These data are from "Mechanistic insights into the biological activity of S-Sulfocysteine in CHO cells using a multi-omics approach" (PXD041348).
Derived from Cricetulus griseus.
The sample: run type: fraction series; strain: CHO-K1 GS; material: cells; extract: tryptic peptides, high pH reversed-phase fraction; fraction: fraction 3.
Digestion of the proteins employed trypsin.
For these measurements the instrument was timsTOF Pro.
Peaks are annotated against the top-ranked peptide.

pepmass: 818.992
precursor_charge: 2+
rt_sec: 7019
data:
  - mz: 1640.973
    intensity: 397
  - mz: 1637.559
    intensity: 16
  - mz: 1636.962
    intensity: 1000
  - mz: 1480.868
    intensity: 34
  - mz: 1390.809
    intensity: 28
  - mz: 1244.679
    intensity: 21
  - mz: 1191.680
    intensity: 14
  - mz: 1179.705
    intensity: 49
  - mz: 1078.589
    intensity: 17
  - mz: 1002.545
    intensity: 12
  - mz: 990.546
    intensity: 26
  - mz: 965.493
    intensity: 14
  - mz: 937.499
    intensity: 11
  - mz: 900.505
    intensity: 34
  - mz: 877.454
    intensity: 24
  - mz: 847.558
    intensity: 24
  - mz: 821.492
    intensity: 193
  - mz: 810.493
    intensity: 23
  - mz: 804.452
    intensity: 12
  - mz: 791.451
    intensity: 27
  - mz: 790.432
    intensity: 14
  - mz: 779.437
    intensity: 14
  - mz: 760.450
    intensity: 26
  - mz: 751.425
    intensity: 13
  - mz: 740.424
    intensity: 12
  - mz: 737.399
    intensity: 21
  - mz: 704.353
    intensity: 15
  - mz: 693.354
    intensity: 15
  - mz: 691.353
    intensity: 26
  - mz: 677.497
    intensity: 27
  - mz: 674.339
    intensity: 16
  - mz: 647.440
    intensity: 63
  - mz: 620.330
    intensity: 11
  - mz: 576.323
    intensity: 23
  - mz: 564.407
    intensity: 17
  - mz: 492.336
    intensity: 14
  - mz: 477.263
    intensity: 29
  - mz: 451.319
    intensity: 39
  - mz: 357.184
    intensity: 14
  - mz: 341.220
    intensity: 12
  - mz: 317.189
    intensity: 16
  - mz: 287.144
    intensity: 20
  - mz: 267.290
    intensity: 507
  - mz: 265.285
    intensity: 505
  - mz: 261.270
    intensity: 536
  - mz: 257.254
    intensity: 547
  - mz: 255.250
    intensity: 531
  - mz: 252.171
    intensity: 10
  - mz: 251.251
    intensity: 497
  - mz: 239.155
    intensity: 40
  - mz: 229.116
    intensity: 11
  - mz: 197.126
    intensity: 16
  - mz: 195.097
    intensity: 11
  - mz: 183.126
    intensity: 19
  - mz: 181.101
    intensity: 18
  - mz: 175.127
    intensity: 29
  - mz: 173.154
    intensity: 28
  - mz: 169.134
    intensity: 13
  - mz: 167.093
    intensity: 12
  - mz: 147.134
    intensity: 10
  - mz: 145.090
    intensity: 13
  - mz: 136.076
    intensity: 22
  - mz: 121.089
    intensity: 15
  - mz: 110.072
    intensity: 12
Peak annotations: y3 = 647.440 | b2 = 477.263 | b4 = 691.353 | b7 = 990.546 | b9^2 = 760.450 | y5 = 847.558 | b6 = 877.454 | prec-17^2 = 810.493 | b3 = 576.323 | b5 = 790.432
Candidate: [TMTpro]-GDVDVSLPK[TMTpro]V (prob. 0.80)
Neutral mass: 1635.969 Da